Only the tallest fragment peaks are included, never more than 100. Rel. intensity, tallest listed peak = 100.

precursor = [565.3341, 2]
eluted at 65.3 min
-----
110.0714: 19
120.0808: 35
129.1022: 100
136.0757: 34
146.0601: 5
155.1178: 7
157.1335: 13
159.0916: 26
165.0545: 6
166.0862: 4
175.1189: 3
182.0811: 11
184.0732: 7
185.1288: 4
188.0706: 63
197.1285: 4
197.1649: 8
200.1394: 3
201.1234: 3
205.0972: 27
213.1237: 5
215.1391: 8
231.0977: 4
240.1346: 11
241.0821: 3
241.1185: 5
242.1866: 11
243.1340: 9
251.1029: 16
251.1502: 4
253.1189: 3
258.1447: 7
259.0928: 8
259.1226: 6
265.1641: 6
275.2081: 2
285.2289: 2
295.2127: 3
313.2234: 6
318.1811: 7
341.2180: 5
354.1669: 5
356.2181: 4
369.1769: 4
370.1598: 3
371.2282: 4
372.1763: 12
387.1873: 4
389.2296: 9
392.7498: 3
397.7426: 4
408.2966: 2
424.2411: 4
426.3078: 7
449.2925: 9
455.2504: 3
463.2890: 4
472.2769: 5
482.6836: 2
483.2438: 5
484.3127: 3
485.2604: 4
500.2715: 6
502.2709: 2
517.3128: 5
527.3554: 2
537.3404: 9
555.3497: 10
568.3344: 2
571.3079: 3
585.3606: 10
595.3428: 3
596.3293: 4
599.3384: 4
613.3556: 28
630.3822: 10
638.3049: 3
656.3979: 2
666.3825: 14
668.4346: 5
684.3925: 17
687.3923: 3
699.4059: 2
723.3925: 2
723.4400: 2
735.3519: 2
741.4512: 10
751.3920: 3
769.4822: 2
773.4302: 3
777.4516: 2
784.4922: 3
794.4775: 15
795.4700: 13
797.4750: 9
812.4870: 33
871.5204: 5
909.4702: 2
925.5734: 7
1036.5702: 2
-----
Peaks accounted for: 205.0972 -> y1+ +W | 318.1811 -> y2+ +I | 517.3128 -> y4+ +KA | 258.1447 -> b2+ +KE | 387.1873 -> b3+ +E | 500.2715 -> b4+ +L | 613.3556 -> b5+ +L | 741.4512 -> b6+ +K | 371.2282 -> b6++ | 812.4870 -> b7+ +A | 925.5734 -> b8+ +I | 463.2890 -> b8++ | 240.1346 -> b2-H2O+ | 241.1185 -> b2-NH3+ | 369.1769 -> b3-H2O+ | 370.1598 -> b3-NH3+ | 483.2438 -> b4-NH3+ | 595.3428 -> b5-H2O+ | 596.3293 -> b5-NH3+ | 723.4400 -> b6-H2O+ | 794.4775 -> b7-H2O+ | 397.7426 -> b7-H2O++ | 472.2769 -> a4+ | 585.3606 -> a5+ | 784.4922 -> a7+ | 313.2234 -> int LKA | 354.1669 -> int EEL-H2O | 356.2181 -> int ELL | 372.1763 -> int EEL | 426.3078 -> int LLKA | 484.3127 -> int ELLK | 485.2604 -> int EELL | 159.0916 -> immonium W
ID: KEELLKAIW
Posterior probability: 99%
PTMs: none
Calculated mass: 1128.6543 Da
Intensity explained: 32%
Bonds covered: 7 of 8
From protein: Switch-associated protein 70 (SWAP70, Q9UH65)
Order not shown by the fragments: K1-E2

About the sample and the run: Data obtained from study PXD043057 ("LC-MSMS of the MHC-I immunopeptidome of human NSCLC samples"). The sample under study is from Homo sapiens. Experimental condition: material: lung tumor tissue; clinical group: non-small cell lung carcinoma; extract: MHC class I immunoprecipitation (W6/32), eluted peptides. Enzyme: none (no digestion step). Which instrument? orbitrap.